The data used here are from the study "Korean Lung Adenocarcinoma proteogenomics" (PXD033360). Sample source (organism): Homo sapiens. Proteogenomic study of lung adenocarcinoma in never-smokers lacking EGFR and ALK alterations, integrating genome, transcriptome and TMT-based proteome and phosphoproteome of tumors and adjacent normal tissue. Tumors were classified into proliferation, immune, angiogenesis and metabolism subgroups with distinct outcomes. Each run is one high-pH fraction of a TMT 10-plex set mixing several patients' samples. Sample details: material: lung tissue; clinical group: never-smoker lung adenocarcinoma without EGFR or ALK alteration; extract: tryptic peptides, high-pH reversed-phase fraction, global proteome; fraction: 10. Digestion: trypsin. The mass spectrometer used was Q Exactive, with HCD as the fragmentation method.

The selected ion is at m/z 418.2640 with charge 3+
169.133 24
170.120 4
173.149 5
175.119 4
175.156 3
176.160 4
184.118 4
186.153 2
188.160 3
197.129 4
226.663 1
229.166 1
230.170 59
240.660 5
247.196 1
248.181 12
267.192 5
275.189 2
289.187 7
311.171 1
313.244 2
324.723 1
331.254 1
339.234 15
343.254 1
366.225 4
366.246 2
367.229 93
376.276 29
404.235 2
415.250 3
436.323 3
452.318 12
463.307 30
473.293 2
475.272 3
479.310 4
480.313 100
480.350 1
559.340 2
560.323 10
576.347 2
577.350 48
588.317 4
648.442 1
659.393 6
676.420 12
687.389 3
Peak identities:
internal-PV-CO 169.133
b1++ 184.118
internal-PV 197.129
intact tag 230.170
b2++ 240.660
b3++ 289.187
internal-PVN 311.171
a1 339.234
b1 367.229
y1 376.276
a2 452.318
y2 463.307
b2 480.313
y3-H2O 559.340
y3-NH3 560.323
y3 577.350
y4-NH3 659.393
y4 676.420
Matches:
* [TMT6plex]-HLPVNSK[TMT6plex] - secure, 99%
Modified residues: a TMT 6/10/11-plex tag on the N-terminus and a TMT 6/10/11-plex tag on K7
Monoisotopic mass: 1251.7705 Da
Mass error: -0.3 ppm
Matched intensity: 84%
Cleavages seen: 6 of 6
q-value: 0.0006
Taxon: Homo sapiens
Neutral mass: 1251.770 Da
Order not shown by the fragments: none